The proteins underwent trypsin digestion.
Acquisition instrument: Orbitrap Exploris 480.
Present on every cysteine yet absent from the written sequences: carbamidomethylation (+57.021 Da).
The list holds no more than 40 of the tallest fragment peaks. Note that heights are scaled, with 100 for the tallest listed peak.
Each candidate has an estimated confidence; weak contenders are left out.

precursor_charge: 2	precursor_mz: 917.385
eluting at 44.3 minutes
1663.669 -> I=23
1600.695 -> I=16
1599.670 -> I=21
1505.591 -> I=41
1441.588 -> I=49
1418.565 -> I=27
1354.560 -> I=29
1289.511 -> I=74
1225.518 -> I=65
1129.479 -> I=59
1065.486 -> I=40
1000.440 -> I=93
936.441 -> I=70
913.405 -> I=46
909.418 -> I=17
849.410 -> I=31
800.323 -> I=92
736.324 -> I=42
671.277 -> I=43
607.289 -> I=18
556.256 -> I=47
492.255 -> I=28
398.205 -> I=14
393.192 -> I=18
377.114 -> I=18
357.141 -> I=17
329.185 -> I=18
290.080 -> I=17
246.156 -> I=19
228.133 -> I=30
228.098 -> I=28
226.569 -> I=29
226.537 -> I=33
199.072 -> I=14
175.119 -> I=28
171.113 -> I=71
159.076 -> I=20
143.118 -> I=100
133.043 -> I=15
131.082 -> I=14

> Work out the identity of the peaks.
y1+ +R 175.12, y2+ +A 246.16, y3+ +M(+15.99) 393.19, y4+ +Y 556.26, y5+ +D 671.28, y6+ +E 800.32, y7+ +I 913.41, y8+ +S 1000.44, y9+ +E 1129.48, y10+ +C 1289.51, y11+ +E 1418.57, y12+ +S 1505.59, y14+ +GT 1663.67, b2+ +AV 171.11, b3+ +G 228.13, b4+ +T 329.19, b13+ 1441.59, y4-CH4SO+ 492.26, y6-CH4SO+ 736.32, y7-CH4SO+ 849.41, y8-CH4SO+ 936.44, y9-CH4SO+ 1065.49, y10-CH4SO+ 1225.52, y11-CH4SO+ 1354.56, b5-H2O+ 398.21, a2+ 143.12, int(GT-CO) 131.08, int(GT) 159.08, int(EC) 290.08, int(SEC) 377.11, imm C(cam) 133.04

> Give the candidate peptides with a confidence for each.
AVGTSECESIEDYM(+15.99)AR (99%)

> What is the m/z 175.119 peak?
Assignment for m/z 175.119: y1+, i.e. the last residue (R), charge 1+.

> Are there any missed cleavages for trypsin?
Zero missed sites.

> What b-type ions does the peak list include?
b2, b3, b4 and b13.